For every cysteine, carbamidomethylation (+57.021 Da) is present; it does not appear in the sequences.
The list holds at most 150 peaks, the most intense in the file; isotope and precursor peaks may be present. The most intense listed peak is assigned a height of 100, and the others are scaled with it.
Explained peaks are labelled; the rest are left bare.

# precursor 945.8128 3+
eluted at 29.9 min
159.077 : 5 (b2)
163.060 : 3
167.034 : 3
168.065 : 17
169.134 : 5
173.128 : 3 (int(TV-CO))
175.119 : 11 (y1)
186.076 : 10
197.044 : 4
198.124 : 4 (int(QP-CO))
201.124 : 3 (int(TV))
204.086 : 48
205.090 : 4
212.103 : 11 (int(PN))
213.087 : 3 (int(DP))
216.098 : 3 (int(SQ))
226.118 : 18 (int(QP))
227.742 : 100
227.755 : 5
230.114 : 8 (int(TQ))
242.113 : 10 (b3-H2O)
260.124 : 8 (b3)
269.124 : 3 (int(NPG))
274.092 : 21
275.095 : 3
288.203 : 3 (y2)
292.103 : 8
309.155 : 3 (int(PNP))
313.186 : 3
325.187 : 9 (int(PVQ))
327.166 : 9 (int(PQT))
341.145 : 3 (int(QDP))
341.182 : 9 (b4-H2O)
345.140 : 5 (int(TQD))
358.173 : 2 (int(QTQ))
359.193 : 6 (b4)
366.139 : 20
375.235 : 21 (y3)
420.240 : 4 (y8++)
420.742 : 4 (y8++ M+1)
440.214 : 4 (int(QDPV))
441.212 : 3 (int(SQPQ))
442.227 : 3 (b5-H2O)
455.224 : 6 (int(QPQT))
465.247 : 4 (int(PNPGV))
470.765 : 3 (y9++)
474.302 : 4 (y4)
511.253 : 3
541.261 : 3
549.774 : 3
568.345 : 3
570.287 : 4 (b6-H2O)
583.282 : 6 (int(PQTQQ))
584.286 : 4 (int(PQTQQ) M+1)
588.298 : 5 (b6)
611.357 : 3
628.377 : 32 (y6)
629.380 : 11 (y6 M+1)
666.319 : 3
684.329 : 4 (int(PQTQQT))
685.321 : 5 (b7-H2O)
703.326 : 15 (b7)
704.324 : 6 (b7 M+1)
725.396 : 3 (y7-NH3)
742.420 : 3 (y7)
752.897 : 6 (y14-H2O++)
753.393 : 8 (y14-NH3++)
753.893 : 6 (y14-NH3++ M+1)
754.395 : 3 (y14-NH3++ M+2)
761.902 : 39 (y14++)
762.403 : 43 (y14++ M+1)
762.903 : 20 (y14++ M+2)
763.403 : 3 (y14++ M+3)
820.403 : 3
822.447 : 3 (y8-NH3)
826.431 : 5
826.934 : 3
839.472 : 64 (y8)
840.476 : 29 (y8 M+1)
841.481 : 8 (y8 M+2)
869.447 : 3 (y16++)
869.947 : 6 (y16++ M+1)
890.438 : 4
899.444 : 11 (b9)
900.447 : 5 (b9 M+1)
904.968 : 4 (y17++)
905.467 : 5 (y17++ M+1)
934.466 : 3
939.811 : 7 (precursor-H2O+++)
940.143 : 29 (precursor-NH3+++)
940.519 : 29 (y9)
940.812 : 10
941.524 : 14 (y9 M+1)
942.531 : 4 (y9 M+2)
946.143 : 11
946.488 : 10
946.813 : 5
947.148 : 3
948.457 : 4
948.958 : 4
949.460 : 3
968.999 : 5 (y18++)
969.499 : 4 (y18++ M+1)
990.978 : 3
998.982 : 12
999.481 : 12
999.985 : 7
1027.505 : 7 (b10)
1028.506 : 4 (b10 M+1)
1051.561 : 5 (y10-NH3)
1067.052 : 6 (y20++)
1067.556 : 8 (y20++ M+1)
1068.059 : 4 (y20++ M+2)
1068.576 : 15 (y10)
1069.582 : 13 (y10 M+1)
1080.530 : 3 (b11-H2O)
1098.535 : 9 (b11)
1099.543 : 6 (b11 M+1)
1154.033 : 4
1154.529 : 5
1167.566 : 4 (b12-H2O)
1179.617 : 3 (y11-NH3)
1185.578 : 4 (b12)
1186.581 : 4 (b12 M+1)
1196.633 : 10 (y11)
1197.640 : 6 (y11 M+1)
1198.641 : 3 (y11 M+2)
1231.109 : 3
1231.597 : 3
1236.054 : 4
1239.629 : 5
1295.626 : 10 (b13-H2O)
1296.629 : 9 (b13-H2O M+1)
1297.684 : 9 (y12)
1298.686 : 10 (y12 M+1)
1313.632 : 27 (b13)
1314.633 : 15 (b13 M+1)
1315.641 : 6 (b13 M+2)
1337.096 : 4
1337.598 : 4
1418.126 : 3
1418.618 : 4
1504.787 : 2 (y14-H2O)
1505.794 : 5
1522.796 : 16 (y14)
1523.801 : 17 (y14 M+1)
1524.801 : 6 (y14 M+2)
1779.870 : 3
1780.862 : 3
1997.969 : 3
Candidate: TGTVTQDPVQASQPQTQQTPNPGVSLR (prob. 99%)
Mods: none
Chemical formula: C118H195N37O44
Matched intensity: 68%
Cleavages seen: 21 of 26
Order not fixed by the main ion series: T1-G2, T5-Q6, P8-V9, P14-Q15, P22-G23

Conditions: Peptides were produced with trypsin as the protease. The peptide ions were fragmented by HCD.